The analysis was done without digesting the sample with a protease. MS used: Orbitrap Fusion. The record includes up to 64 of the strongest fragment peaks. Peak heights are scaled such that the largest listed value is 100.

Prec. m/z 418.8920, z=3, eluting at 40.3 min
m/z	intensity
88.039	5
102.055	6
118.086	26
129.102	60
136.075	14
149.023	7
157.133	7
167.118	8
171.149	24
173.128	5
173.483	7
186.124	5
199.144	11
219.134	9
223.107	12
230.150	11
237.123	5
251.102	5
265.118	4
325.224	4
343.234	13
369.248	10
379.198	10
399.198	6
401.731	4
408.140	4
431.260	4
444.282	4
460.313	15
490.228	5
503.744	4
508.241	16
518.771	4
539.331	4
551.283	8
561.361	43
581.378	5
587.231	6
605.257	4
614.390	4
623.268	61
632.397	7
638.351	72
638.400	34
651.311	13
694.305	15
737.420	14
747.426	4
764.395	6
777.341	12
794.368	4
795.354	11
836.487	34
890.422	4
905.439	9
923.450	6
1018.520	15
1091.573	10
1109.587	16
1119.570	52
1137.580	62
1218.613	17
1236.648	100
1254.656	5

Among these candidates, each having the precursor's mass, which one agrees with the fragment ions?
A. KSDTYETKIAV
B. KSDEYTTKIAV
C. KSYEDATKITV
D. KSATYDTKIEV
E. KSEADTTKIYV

Answer: C
The number of matched b and y ions is 2 for A, 4 for B, 14 for C, 3 for D and 2 for E.

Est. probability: 99%
Annotation: 118.086 [y1]; 219.134 [y2]; 460.313 [y4]; 561.361 [y5]; 632.397 [y6]; 747.426 [y7]; 379.198 [b3]; 508.241 [b4]; 623.268 [b5]; 694.305 [b6]; 795.354 [b7]; 923.450 [b8]; 518.771 [b9(2+)]; 1137.580 [b10]; 614.390 [y6-H2O]; 490.228 [b4-H2O]; 605.257 [b5-H2O]; 777.341 [b7-H2O]; 905.439 [b8-H2O]; 1018.520 [b9-H2O]; 1119.570 [b10-H2O]; 1109.587 [a10]; 1254.656 [precursor]; 223.107 [int. SY-CO]; 230.150 [int. TK]; 251.102 [int. SY]; 325.224 [int. TKI-H2O]; 343.234 [int. TKI]; 408.140 [int. YED]; 444.282 [int. TKIT]; 88.039 [imm. D]; 102.055 [imm. E]; 136.075 [imm. Y]